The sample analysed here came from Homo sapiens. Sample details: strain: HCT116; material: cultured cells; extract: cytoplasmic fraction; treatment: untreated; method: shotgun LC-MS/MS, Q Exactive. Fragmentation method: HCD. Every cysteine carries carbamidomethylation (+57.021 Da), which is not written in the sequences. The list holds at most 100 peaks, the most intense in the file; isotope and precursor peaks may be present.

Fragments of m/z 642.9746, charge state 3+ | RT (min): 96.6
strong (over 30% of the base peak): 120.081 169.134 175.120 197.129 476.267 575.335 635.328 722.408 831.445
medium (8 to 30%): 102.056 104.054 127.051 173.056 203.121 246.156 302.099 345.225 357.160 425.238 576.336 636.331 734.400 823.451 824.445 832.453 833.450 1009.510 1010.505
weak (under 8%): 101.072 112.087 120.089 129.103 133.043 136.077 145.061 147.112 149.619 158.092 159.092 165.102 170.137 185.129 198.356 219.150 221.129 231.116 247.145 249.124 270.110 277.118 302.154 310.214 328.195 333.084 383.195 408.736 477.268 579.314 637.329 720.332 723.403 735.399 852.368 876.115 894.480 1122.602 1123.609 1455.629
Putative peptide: GDEFCPVLDATFVMVAR [very strong]
Mods: only the fixed ones | Molecular formula: C85H131N21O26S2 | Calculated mass: 1925.9016 Da | Backbone bonds with an ion: 11 of 16 | Protein: Acyl-coenzyme A thioesterase 9, mitochondrial (ACOT9, Q9Y305) | Residues: 190-206 | Protein's organism: Homo sapiens | Measured neutral mass: 1925.902 Da | Order taken from the database: G1-D2, F4-V7, D9-A10
Peak identities: [(120.081, "immonium F"), (169.134, "PV-CO internal"), (476.267, "y4"), (575.335, "y5"), (175.120, "y1"), (722.408, "y6"), (197.129, "PV internal"), (173.056, "b2"), (345.225, "y3"), (302.099, "b3"), (425.238, "PVLD internal"), (1009.510, "y9"), (102.056, "immonium E"), (576.336, "y5 13C"), (823.451, "y7"), (104.054, "immonium M"), (357.160, "CPV internal"), (246.156, "y2"), (203.121, "VM-CO internal"), (1010.505, "y9 13C"), (133.043, "immonium C(cam)"), (249.124, "TF internal"), (221.129, "TF-CO internal"), (231.116, "VM internal"), (477.268, "y4 13C"), (145.061, "a2"), (1123.609, "y10 13C"), (170.137, "PV-CO internal 13C"), (328.195, "y3-NH3"), (1122.602, "y10"), (310.214, "PVL internal"), (277.118, "EF internal"), (219.150, "FV-CO internal"), (158.092, "y1-NH3"), (247.145, "FV internal"), (112.087, "immonium R-NH3"), (302.154, "MVA internal")]